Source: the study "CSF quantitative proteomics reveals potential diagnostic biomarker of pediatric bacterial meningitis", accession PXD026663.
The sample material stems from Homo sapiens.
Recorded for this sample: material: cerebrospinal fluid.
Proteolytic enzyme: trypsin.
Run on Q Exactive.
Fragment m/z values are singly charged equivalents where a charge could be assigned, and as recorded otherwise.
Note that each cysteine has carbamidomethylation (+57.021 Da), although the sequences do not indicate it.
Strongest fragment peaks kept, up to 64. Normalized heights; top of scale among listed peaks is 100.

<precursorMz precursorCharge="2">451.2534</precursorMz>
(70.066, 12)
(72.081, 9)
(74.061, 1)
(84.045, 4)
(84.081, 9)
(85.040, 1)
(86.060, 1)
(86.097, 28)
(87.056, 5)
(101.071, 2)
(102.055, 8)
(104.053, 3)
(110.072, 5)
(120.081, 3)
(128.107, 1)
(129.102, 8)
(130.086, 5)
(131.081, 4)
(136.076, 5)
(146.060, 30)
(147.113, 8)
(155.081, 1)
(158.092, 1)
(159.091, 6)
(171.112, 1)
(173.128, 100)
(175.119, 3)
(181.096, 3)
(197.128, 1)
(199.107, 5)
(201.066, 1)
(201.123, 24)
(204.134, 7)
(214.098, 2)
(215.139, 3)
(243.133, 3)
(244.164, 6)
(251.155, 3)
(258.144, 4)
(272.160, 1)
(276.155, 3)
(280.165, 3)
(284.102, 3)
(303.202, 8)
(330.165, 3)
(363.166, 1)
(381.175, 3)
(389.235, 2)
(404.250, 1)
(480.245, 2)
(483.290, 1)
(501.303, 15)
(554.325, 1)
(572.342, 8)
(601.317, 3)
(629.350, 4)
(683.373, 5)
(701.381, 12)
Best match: SLEAPTVGK [0.99]
Formula: C39H68N10O14; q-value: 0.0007; Protein: Seizure protein 6 homolog (SEZ6, Q53EL9); Protein positions: 21-29; Taxon: Homo sapiens; Stretches of unproven order: S1-L2
Marked peaks:
- 147.113: y1
- 204.134: y2
- 303.202: y3
- 404.250: y4
- 501.303: y5
- 251.155: y5++
- 572.342: y6
- 701.381: y7
- 201.123: b2
- 330.165: b3
- 129.102: y1-H2O
- 130.086: y1-NH3
- 483.290: y5-H2O
- 554.325: y6-H2O
- 683.373: y7-H2O
- 480.245: b5-H2O
- 173.128: a2
- 171.112: int. PT-CO
- 181.096: int. PT-H2O
- 199.107: int. PT
- 215.139: int. LE-CO
- 243.133: int. LE
- 258.144: int. TVG
- 70.066: imm(P)
- 72.081: imm(V)
- 74.061: imm(T)
- 84.045: imm(E-H2O)
- 84.081: imm(K-NH3)
- 86.097: imm(L/I)
- 102.055: imm(E)